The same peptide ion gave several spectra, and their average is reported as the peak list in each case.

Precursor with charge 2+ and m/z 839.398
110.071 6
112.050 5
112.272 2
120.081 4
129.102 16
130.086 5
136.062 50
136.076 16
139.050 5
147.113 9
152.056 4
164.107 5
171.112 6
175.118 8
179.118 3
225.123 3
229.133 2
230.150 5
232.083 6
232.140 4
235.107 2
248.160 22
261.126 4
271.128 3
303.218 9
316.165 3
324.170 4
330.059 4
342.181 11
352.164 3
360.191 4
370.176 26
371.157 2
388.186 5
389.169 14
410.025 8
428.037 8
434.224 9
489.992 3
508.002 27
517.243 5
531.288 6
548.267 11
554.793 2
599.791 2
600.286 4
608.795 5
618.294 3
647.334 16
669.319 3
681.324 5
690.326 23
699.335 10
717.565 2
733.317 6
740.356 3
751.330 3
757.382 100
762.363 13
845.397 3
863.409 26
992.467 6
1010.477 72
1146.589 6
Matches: {"PAKY(ph)KFTDVNGETK": "60%", "PAKYKFT(ph)DVNGETK": "35%"}
The site of the modification is ambiguous.
Labelled peaks for the leading candidate:
y1+ 147.113
y2+ 248.160
y4+ 434.224
y5+ 548.267
y6+ 647.334
y7+ 762.363
y8+ 863.409
y9+ 1010.477
y1-H2O+ 129.102
y1-NH3+ 130.086
y2-H2O+ 230.150
y8-H2O+ 845.397
y9-H2O+ 992.467
Imm-F 120.081
Imm-Y 136.076

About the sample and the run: Sample: Escherichia coli. Method used for fragmentation: HCD.